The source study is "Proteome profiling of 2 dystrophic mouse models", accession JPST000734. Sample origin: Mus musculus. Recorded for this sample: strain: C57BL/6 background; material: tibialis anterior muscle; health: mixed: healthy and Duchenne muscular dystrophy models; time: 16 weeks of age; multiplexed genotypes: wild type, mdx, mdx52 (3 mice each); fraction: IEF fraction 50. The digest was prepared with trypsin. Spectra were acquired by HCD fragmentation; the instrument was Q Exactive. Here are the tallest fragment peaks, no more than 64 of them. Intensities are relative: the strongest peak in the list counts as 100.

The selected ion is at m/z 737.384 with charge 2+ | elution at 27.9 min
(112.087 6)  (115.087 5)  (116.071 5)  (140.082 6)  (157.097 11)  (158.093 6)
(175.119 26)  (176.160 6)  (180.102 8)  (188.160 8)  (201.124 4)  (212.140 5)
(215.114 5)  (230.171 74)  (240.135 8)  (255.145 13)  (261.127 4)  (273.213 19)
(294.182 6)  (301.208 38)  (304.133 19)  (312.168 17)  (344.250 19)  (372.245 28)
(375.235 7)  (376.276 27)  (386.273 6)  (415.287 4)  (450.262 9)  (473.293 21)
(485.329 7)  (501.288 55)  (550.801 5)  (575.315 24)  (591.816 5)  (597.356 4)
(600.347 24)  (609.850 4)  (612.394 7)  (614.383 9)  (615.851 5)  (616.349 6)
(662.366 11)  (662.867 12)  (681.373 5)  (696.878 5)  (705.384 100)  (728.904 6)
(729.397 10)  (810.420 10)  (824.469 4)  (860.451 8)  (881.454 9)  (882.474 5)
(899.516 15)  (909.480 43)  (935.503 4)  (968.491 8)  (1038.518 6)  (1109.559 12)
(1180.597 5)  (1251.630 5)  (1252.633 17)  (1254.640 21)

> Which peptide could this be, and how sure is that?
[TMT6plex]-AAEPM[Oxidation]EASLGPR, near certain

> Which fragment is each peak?
705.38  parent-CH4SO++
230.17  cleaved tag
501.29  b3
909.48  y9-CH4SO
301.21  b1
372.25  b2
175.12  y1
600.35  y6
473.29  a3
273.21  a1
344.25  a2
312.17  y3-NH3
255.15  y2-NH3
1109.56  y11-CH4SO
729.40  y7
810.42  b6-CH4SO
881.45  b7-CH4SO
968.49  b8-CH4SO
1038.52  y10-CH4SO
158.09  y1-NH3
112.09  Imm-R-NH3
681.37  b5-CH4SO